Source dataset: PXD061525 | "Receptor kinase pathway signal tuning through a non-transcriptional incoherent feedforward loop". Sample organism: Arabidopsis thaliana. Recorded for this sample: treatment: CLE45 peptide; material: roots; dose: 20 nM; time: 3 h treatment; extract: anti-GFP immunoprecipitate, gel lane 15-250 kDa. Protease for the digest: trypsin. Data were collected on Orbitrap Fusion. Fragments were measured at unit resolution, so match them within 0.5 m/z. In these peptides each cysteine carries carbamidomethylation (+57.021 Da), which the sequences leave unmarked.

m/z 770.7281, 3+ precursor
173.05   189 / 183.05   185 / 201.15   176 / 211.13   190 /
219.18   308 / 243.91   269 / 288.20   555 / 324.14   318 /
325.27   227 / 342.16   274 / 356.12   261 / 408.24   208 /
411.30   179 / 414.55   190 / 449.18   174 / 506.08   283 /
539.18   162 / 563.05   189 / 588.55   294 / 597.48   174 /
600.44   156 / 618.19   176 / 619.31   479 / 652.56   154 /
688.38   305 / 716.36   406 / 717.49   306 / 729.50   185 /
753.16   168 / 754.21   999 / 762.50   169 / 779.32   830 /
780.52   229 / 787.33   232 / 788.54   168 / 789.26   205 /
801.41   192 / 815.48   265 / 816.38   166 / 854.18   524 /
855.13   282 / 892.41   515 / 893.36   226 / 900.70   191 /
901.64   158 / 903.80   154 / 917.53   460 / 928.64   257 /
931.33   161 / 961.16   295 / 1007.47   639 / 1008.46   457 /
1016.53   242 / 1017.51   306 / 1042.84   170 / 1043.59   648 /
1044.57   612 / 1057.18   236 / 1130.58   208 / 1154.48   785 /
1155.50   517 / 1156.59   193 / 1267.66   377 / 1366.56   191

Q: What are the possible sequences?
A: KVDYPLVLDIFDLCSEDLR, 99%

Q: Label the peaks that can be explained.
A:
m/z 211.13: b2-NH3
m/z 288.20: y2
m/z 408.24: b7++
m/z 619.31: y5
m/z 652.56: b11++
m/z 688.38: a6
m/z 716.36: b6
m/z 779.32: y6
m/z 780.52: y6 isotope
m/z 815.48: b7
m/z 816.38: b7 isotope
m/z 854.18: y14++
m/z 892.41: y7
m/z 893.36: y7 isotope
m/z 928.64: b8
m/z 1007.47: y8
m/z 1008.46: y8 isotope
m/z 1043.59: b9
m/z 1154.48: y9
m/z 1155.50: y9 isotope
m/z 1267.66: y10